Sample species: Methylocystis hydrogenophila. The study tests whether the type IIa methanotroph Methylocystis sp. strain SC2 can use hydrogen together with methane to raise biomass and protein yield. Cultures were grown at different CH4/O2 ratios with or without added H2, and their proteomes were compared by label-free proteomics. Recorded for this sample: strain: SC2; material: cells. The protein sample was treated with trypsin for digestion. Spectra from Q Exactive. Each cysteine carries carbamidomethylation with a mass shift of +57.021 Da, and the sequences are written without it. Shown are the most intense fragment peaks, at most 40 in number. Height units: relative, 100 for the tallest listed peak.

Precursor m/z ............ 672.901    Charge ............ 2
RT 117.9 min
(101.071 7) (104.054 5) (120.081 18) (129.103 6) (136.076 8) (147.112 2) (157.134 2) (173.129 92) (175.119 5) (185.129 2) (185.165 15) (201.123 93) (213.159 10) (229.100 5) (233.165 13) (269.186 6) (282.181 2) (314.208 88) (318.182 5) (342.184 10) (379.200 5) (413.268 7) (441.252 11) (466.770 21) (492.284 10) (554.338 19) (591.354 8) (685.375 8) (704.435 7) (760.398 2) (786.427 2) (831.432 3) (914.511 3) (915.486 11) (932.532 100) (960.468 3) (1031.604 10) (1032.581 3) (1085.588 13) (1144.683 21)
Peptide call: TVLVPMLVLMTK (99%)
Modified residues: none
Intensity explained: 83%
Cleavages seen: 8 of 11
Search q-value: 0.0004
Protein match: Squalene--hopene cyclase (shc, A0ABX6EI68)
Position in protein: 181-192
Order not fixed by the main ion series: T1-V2, P5-M6, M10-T11
Fragment assignments: y1 (147.112); y3 (379.200); y4 (492.284); y5 (591.354); y6 (704.435); y8 (932.532); y8^2 (466.770); y9 (1031.604); y10 (1144.683); b2 (201.123); b3 (314.208); y1-H2O (129.103); y8-H2O (914.511); a2 (173.129); int. VL-CO (185.165); int. VL (213.159); int. PM (229.100); int. PML (342.184); int. LVPM (441.252); int. PMLVL (554.338); int. PMLVLM (685.375); immonium M (104.054)